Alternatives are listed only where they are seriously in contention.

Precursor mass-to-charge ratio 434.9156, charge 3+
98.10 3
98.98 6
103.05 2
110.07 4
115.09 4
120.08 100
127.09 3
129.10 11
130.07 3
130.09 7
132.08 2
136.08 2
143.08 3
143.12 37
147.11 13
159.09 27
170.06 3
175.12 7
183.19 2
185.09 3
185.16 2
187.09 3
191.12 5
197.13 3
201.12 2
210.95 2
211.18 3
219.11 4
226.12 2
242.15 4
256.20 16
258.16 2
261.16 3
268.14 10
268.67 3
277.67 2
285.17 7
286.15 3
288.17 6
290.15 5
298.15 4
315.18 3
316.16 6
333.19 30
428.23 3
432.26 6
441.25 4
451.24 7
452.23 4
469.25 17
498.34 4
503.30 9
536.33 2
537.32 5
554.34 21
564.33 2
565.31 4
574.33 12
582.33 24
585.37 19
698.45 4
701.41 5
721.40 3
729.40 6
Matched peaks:
mz,ion
115.09,int(AA-28)
120.08,imm(F)
129.10,y1-18
130.09,y1-17
143.08,int(AA)
147.11,y1
159.09,imm(W)
185.09,int(PS)
191.12,int(FA-28)
201.12,int(SL)
219.11,int(FA)
226.12,b4-18^2+
242.15,int(AAV)
258.16,int(VW-28)
261.16,int(LF)
268.14,b2-17
285.17,b2
286.15,int(VW)
290.15,int(FAA)
315.18,y2-18
316.16,y2-17
333.19,y2
428.23,int(AAVW)
432.26,y3
441.25,a4
451.24,b4-18
452.23,b4-17
469.25,b4
503.30,y4
554.34,a5
564.33,b5-18
565.31,b5-17
574.33,y5
582.33,b5
701.41,a6
721.40,y6
729.40,b6
Top hit: QRPSLFAAVWK (very strong, 99%)
Mods: none; Formula: C62H95N17O14; Theoretical neutral mass: 1301.7244 Da; Intensity explained: 71%; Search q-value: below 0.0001; Organism: Phaeodactylum tricornutum

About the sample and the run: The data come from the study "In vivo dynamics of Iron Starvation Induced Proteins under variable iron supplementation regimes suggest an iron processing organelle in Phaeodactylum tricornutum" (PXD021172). The sample was obtained from Phaeodactylum tricornutum. Experimental condition: material: cells. The digestion used trypsin. Instrument: Q Exactive Plus.